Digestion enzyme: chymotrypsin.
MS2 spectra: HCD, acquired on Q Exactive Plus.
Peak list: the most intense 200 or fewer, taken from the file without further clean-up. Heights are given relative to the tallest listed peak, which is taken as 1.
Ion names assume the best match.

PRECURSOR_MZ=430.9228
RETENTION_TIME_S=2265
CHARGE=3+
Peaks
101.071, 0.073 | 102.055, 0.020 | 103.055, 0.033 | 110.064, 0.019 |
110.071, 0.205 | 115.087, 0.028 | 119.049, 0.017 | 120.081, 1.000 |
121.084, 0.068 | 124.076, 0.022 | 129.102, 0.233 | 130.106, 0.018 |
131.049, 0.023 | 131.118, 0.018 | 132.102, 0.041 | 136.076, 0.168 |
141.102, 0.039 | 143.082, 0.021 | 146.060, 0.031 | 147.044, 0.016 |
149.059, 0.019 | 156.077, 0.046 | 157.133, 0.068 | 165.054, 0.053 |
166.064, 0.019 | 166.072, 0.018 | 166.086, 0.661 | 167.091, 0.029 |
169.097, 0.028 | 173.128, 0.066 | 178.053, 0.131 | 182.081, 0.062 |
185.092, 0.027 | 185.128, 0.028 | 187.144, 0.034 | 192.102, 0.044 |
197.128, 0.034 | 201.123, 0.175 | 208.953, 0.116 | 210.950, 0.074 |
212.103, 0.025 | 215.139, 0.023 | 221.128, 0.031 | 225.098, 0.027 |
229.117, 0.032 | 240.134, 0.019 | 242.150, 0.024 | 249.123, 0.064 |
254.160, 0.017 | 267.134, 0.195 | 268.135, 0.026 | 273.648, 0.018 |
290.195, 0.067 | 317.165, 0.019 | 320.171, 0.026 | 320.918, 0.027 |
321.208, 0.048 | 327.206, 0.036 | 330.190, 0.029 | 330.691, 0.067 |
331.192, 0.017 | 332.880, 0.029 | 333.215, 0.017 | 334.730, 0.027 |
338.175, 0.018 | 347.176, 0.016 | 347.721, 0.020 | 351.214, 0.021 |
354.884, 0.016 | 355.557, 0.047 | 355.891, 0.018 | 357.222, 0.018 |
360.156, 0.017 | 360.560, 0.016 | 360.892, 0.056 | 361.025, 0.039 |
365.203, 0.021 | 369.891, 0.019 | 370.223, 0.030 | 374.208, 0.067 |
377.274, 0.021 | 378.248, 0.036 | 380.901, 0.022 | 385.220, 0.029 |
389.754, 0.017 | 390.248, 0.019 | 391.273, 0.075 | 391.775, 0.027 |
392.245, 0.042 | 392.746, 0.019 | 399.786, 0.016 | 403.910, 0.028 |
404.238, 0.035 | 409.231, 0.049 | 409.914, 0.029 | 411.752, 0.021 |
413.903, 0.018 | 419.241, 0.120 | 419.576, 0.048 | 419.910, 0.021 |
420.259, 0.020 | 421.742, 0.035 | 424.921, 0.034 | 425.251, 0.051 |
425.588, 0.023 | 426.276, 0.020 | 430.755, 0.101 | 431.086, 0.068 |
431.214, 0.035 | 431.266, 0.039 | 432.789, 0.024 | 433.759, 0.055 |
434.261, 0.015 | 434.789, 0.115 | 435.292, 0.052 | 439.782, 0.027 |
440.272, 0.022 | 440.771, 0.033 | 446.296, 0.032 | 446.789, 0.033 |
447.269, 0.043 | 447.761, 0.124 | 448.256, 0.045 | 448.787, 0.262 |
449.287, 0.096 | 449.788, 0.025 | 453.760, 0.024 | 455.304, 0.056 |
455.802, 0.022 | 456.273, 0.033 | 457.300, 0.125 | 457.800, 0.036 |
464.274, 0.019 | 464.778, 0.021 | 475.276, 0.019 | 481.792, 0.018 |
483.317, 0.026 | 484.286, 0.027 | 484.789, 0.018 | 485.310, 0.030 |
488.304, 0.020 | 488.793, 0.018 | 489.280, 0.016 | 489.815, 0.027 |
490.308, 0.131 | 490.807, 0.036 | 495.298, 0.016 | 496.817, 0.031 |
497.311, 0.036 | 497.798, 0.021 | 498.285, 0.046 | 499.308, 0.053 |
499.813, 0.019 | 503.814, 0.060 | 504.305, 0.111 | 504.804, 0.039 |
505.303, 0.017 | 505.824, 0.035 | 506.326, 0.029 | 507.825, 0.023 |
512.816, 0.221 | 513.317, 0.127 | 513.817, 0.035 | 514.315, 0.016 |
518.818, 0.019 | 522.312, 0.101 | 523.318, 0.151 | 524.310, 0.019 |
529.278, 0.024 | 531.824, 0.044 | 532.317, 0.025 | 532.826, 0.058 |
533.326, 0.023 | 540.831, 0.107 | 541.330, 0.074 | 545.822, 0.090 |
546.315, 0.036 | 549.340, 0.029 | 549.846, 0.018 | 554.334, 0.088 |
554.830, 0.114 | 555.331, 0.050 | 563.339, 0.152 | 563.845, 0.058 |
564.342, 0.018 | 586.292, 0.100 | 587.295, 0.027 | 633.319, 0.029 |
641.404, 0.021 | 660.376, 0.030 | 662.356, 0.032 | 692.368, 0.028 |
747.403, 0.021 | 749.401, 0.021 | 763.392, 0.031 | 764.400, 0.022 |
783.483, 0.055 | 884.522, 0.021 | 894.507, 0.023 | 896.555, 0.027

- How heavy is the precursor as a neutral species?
  (m/z − 1.00728) × 3 = 1289.747 Da.

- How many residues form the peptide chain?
  11 amino acid residues.

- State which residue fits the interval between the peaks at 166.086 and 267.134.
  Gap: 101.048 | Match: threonine (T) | Residue mass: 101.048

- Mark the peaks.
  y1 +F (166.09), y2 +T (267.13), y9++ (531.82), y9+++ (354.88), b2 +DI (229.12), b3 +R (385.22), b5 +KK (641.40), b5++ (321.21), b7 +AA (783.48), b7++ (392.25), b8++ +I (448.79), b9++ +Q (512.82), b10++ +T (563.34), y2-H2O (249.12), y6-NH3 (633.32), b6-H2O++ (347.72), b8-H2O++ (439.78), b8-NH3++ (440.27), b9-H2O++ (503.81), b9-NH3++ (504.31), b10-H2O++ (554.33), b10-NH3++ (554.83), a2 (201.12), a3 (357.22), precursor-H2O+++ (424.92), precursor-NH3+++ (425.25), internal AA-CO (115.09), internal AA (143.08), internal AI-CO (157.13), internal AI (185.13), internal IQ (242.15), imm Q (101.07), imm F (120.08), imm F isotope (121.08), y1 isotope (167.09), y2 isotope (268.14), b7++ isotope (392.75), precursor-NH3+++ isotope (425.59), b8++ isotope (449.29), b8++ 2nd isotope (449.79), b9-NH3++ isotope (504.80), b9-NH3++ 2nd isotope (505.30), b9++ isotope (513.32), b9++ 2nd isotope (513.82), b9++ 3rd isotope (514.32), b10-NH3++ isotope (555.33), b10++ isotope (563.85), b10++ 2nd isotope (564.34)

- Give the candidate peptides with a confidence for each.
  #1 DIRKKAAIQTF (0.99)